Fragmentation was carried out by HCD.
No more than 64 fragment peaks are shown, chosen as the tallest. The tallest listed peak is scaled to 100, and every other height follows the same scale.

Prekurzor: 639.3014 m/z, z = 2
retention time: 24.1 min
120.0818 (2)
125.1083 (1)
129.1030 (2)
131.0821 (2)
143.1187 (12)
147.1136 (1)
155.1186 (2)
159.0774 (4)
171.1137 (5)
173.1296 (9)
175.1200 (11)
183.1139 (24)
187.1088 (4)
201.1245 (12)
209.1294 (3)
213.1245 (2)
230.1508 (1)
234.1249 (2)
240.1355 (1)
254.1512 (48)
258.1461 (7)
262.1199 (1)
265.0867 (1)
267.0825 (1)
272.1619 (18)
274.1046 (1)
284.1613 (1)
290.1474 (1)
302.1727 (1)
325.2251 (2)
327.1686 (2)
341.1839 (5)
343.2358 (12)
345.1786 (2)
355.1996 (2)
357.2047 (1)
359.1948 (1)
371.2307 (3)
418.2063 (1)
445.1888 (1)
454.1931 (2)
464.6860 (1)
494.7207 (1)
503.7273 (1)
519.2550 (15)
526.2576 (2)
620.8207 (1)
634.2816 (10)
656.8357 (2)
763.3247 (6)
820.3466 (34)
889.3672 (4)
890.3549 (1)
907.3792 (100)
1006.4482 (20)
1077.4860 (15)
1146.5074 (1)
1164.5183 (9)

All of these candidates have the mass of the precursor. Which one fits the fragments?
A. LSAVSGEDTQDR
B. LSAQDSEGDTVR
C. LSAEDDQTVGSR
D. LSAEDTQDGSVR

LSAVSGEDTQDR, choice A. Matching the b and y ions to the spectrum gives 16 for A, 7 for B, 7 for C and 7 for D.

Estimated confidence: 99%
Ions assigned: y1 at 175.1200, y2 at 290.1474, y3 at 418.2063, y4 at 519.2550, y5 at 634.2816, y6 at 763.3247, y7 at 820.3466, y8 at 907.3792, y8^2+ at 454.1931, y9 at 1006.4482, y9^2+ at 503.7273, y10 at 1077.4860, y11 at 1164.5183, b2 at 201.1245, b3 at 272.1619, b4 at 371.2307, y8-H2O at 889.3672, y8-NH3 at 890.3549, y8-H2O^2+ at 445.1888, y9-H2O^2+ at 494.7207, y11-H2O at 1146.5074, b2-H2O at 183.1139, b3-H2O at 254.1512, a2 at 173.1296, a4 at 343.2358, internal SA-CO at 131.0821, internal AV-CO at 143.1187, internal SA at 159.0774, internal AV at 171.1137, internal VS at 187.1088, internal SAV-H2O at 240.1355, internal SAV at 258.1461, internal SGE at 274.1046, internal SAVS at 345.1786